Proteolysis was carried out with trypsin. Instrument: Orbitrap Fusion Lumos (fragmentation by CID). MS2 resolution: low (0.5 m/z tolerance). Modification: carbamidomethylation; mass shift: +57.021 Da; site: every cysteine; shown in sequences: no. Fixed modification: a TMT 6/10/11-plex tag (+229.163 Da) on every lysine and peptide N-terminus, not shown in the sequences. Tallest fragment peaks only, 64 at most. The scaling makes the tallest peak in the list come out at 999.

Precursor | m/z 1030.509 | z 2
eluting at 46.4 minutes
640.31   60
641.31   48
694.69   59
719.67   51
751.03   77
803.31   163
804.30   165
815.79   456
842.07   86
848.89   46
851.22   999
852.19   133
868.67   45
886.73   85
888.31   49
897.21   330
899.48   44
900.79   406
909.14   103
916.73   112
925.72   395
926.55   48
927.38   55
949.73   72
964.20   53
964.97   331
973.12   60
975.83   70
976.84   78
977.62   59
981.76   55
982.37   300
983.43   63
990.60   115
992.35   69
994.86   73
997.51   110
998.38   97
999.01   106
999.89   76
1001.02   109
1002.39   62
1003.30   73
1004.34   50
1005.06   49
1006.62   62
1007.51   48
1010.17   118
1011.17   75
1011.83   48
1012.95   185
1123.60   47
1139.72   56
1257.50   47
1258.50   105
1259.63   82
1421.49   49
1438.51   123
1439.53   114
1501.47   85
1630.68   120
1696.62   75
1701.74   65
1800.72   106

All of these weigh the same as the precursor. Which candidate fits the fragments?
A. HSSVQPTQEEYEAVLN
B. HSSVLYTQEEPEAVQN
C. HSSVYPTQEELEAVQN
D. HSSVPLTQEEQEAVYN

HSSVYPTQEELEAVQN (C). Counting the matched b and y ions gives 2 for A, 7 for B, 10 for C and 4 for D.

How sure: almost certain
Fragment annotation: 851.22 = b13^2, 815.79 = b12^2, 900.79 = b14^2 or b6, 964.97 = b15^2, 803.31 = b5, 1258.50 = b9, 1259.63 = b9+i, 640.31 = b4, 1257.50 = y11